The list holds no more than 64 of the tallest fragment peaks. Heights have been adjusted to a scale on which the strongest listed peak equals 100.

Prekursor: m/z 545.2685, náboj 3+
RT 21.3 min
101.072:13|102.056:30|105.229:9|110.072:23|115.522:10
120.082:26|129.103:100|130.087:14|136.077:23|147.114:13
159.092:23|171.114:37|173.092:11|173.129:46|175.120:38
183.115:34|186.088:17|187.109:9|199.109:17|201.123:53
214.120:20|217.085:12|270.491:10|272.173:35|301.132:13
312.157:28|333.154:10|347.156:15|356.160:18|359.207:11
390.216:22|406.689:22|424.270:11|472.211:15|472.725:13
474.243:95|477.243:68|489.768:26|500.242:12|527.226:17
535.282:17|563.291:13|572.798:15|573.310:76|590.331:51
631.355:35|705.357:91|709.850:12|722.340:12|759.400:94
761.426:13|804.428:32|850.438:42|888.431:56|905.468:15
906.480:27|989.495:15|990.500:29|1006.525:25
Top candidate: TPEYHTTVDLSQSR (confidence 0.99)
Molecular formula: C69H108N20O26
Monoisotopic mass: 1632.7744 Da
Intensity explained: 42%
Cleavages seen: 9 of 13
From protein: Holocytochrome-c1 synthase (CYT2, Q00873)
Ion assignments:
101.072:13 "Q immonium"|102.056:30 "E immonium"|105.229:9 "?"|110.072:23 "H immonium"|115.522:10 "?"
120.082:26 "?"|129.103:100 "?"|130.087:14 "?"|136.077:23 "Y immonium"|147.114:13 "?"
159.092:23 "?"|171.114:37 "a2"|173.092:11 "?"|173.129:46 "?"|175.120:38 "y1"
183.115:34 "?"|186.088:17 "?"|187.109:9 "?"|199.109:17 "b2"|201.123:53 "?"
214.120:20 "?"|217.085:12 "?"|270.491:10 "?"|272.173:35 "?"|301.132:13 "?"
312.157:28 "?"|333.154:10 "?"|347.156:15 "?"|356.160:18 "b6-H2O++"|359.207:11 "?"
390.216:22 "y3"|406.689:22 "b7-H2O++"|424.270:11 "?"|472.211:15 "?"|472.725:13 "?"
474.243:95 "?"|477.243:68 "y4"|489.768:26 "?"|500.242:12 "?"|527.226:17 "int(PEYH)"
535.282:17 "?"|563.291:13 "y10-H2O++"|572.798:15 "?"|573.310:76 "y5-NH3"|590.331:51 "y5"
631.355:35 "?"|705.357:91 "y6"|709.850:12 "?"|722.340:12 "?"|759.400:94 "?"
761.426:13 "?"|804.428:32 "y7"|850.438:42 "?"|888.431:56 "y8-NH3"|905.468:15 "y8"
906.480:27 "?"|989.495:15 "y9-NH3"|990.500:29 "?"|1006.525:25 "y9"

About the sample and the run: The material is from Saccharomyces cerevisiae. Protease: trypsin. Ions fragmented via HCD.